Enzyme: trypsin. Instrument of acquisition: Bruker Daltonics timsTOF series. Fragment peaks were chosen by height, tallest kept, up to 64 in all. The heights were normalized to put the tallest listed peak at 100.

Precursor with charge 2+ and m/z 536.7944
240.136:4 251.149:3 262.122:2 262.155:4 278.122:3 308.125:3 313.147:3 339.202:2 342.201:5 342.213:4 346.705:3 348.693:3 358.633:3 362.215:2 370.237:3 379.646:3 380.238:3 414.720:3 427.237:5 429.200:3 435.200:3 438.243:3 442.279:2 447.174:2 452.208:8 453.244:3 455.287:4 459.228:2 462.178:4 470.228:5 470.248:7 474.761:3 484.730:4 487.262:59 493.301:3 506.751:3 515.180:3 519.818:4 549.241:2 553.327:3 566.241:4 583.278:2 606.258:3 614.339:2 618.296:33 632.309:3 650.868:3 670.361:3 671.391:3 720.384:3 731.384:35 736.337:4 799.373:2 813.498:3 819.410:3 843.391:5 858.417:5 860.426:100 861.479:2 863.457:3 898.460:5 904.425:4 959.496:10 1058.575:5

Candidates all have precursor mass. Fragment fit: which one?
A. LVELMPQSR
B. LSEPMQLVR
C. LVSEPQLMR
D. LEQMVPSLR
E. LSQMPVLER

Option A.

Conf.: near certain, 99%
Peak identities: 342.201 b3+ | 455.287 b4+ | 470.228 y4-NH3+ | 487.262 y4+ | 618.296 y5+ | 731.384 y6+ | 843.391 y7-NH3+ | 860.426 y7+ | 898.460 b8+ | 959.496 y8+